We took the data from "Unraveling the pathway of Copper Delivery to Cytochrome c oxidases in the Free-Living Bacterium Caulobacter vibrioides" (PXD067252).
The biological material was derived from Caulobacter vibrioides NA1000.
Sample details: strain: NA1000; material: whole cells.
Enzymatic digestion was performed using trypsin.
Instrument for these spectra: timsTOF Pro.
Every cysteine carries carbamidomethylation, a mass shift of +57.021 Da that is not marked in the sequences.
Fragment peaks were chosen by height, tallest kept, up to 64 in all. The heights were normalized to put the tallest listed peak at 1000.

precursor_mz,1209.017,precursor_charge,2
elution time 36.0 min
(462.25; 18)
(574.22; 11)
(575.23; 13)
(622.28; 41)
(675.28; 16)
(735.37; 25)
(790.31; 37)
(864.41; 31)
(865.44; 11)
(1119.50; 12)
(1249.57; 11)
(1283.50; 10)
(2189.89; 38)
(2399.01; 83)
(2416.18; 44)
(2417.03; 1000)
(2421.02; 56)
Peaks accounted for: y5 622.28, y6 735.37, y7 864.41, y11 1249.57, y20 2189.89, b5 574.22, b6 675.28, b7 790.31, b12 1283.50, prec 2417.03
Best candidate: INCDATN[Deamidated]GSSFDQAAELCDSIK
Conf.: 90%
PTMs: deamidation on N7
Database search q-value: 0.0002
Protein match: TadG/vWA-family protein CpaL (cpaL, A0A0H3C404)
Location: 543-564
Neutral mass: 2416.019 Da